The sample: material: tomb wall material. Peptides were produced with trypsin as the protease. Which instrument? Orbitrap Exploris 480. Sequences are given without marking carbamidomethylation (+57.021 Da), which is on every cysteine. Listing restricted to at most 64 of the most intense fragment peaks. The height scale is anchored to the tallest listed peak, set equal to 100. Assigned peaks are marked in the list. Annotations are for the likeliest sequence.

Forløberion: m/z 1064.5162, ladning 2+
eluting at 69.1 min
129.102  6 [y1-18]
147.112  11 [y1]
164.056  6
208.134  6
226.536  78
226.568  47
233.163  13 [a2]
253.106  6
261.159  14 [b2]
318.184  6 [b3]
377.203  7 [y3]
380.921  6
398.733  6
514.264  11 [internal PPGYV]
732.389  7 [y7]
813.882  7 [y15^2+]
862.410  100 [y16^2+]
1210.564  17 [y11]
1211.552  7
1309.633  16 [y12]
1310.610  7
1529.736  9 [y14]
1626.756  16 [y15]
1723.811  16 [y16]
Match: LFGSPPGYVGYEEGGQLTEK - high, 99%
Chemical formula: C97H142N22O32
Calculated monoisotopic mass: 2127.0161 Da
Precursor mass error: +0.8 ppm
Intensity explained: 60%
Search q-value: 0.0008
Measured neutral mass: 2127.018 Da
Order not shown by the fragments: L1-F2, G7-Y8, G10-E13, G14-L17, T18-E19